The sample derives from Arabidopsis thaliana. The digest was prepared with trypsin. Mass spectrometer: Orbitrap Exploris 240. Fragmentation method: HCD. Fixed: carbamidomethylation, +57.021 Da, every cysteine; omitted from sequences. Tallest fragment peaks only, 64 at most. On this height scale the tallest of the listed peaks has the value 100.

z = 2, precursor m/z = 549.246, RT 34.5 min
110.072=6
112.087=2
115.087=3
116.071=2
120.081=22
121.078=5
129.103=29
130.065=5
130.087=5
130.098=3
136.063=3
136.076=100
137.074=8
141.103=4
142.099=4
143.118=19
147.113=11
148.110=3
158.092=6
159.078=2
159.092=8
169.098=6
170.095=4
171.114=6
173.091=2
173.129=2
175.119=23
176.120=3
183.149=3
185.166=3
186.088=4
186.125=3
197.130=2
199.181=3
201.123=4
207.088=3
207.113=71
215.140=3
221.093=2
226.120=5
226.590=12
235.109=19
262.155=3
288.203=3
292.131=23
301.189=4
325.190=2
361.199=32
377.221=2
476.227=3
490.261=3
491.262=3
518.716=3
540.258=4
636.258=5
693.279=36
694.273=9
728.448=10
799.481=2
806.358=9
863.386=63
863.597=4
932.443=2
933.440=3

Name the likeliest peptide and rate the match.
AYGLGCDWR
Certainty: secure

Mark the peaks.
imm Y 136.076
a2 207.113
y7 863.386
y5 693.279
y2 361.199
y1 175.119
b3 292.131
b2 235.109
int GL-CO 143.118
y6 806.358
imm W 159.092
y1-NH3 158.092
int GL 171.114
y4 636.258
y3 476.227
y1 13C 176.120
int YG 221.093
imm R-NH3 112.087

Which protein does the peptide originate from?
Leucine--tRNA ligase, cytoplasmic (At1g09620, F4I116), residues 198 to 206 (shared; other genes: 6).